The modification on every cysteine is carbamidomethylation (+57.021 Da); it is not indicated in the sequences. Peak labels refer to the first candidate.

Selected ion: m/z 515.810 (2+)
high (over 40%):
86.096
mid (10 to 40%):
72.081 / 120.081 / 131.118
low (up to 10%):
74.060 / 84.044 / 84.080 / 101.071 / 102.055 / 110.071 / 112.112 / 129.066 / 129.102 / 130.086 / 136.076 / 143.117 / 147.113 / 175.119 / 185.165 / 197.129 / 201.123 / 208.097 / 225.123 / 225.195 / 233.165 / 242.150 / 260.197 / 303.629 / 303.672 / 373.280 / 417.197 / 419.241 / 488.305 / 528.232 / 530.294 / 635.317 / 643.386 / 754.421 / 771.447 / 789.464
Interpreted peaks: 147.113 y1; 260.197 y2; 373.280 y3; 488.305 y4; 789.464 y7; 242.150 b2; 129.102 y1-H2O; 130.086 y1-NH3; 225.123 b2-NH3; 417.197 int. STLD; 74.060 imm(T); 84.044 imm(Q-NH3); 84.080 imm(K-NH3); 86.096 imm(L/I); 101.071 imm(Q)
Top candidate: IQSTLDILK (confidence 99%)
PTMs: none | Monoisotopic mass: 1029.6070 Da | Matched intensity: 58% | Protein: Centrosomal protein of 290 kDa (CEP290, O15078) | Species: Homo sapiens | Precursor neutral mass: 1029.605 Da | Residues whose order the peaks leave open: I1-Q2, S3-L5

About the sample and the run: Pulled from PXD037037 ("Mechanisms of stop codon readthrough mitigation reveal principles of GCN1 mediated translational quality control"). Organisms in this study: Caenorhabditis elegans and Homo sapiens. Cleaved with trypsin. Instrument used: Q Exactive HF. Fragmentation used: HCD.